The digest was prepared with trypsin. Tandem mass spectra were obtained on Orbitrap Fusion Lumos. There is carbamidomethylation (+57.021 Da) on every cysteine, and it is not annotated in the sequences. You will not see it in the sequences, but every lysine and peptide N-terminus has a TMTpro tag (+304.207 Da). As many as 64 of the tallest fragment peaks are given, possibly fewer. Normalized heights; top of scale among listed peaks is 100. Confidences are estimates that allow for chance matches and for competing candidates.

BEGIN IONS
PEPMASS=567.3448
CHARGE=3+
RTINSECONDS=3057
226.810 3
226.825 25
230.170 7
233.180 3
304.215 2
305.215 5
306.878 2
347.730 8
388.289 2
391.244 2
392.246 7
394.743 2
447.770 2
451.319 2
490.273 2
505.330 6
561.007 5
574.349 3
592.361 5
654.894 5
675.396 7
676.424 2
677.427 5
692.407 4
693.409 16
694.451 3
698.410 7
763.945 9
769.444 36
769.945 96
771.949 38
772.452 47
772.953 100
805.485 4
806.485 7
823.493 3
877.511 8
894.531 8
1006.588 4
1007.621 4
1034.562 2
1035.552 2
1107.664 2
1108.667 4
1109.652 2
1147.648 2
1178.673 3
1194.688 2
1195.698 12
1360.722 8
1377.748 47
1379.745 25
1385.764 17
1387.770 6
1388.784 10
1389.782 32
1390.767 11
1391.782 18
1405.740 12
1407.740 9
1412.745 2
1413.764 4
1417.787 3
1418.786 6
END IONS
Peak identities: 304.215 y2^2+ +KR | 694.451 y3 +S | 347.730 y3^2+ | 823.493 y4 +E | 894.531 y5 +A | 447.770 y5^2+ | 1007.621 y6 +I | 1108.667 y7 +T | 1195.698 y8 +S | 654.894 y9^2+ +I | 392.246 b1 +S | 505.330 b2 +I | 592.361 b3 +S | 693.409 b4 +T | 806.485 b5 +I | 677.427 y3-17 | 805.485 y4-18 | 877.511 y5-17 | 1178.673 y8-17 | 574.349 b3-18 | 675.396 b4-18 | 305.215 tag ion
Best hit: SISTIAESKR - 0.99
Formula: C61[13C]14H132N16[15N]4O23; Intensity explained: 17%; Bond coverage: 8 of 9; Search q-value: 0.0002